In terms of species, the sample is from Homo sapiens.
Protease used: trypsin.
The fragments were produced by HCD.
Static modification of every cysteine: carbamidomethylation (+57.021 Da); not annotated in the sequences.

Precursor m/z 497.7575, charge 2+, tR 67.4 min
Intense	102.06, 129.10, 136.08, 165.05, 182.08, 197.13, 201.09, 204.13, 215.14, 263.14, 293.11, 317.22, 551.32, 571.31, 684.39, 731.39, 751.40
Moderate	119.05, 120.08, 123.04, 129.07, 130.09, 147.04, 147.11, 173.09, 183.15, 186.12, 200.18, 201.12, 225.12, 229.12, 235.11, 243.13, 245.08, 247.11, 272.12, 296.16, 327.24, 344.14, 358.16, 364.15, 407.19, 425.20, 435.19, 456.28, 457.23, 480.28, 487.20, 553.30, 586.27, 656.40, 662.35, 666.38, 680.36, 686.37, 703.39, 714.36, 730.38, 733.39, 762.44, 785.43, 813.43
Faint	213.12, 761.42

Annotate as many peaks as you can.
* 182.08 = y1
* 136.08 = imm Y
* 102.06 = imm E
* 293.11 = y2-18
* 571.31 = b5
* 684.39 = b6
* 813.43 = b7
* 344.14 = internal-VED
* 456.28 = b4
* 457.23 = internal-VEDI
* 553.30 = b5-18
* 358.16 = internal-EDI
* 327.24 = b3
* 200.18 = a2
* 487.20 = internal-EDIE
* 666.38 = b6-18

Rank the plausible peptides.
KVVEDIEY
P(correct): 98%